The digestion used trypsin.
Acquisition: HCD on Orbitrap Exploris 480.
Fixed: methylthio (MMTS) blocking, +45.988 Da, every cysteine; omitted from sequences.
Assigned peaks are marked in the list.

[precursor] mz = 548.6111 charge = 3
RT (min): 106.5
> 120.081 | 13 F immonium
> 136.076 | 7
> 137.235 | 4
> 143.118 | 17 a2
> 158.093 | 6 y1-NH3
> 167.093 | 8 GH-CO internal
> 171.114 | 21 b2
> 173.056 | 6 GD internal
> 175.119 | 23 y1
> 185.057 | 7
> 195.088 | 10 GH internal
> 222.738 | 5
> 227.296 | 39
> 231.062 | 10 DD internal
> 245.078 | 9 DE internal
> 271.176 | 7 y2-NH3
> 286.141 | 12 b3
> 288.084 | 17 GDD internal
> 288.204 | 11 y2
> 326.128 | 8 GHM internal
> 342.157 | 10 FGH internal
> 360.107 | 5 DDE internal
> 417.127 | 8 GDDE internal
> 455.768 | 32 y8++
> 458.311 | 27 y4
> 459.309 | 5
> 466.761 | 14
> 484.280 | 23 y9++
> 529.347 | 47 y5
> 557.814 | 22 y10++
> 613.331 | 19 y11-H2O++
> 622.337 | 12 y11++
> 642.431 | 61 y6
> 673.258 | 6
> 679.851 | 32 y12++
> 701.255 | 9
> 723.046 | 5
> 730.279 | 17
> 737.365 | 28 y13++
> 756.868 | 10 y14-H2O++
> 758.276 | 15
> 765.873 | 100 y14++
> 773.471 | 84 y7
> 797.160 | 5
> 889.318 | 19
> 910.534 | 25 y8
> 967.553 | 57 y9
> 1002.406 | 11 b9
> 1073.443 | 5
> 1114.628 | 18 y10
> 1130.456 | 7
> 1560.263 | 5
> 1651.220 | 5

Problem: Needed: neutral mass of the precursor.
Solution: 1642.811 Da. Working: subtract the proton mass 1.00728 from the m/z, then multiply by 3.

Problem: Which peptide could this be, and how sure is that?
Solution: LGDDEFGHMLAGILR
Est. probability: 0.99

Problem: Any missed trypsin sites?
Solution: None.

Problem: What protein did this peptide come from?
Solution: Probable fructokinase-1 (At2g31390, Q9SID0), residues 63 to 77; it is shared, with other genes numbering 2.

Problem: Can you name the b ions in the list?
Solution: b2, b3 and b9.

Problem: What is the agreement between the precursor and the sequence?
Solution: The expected m/z is 548.6119, making the error -1.4 ppm.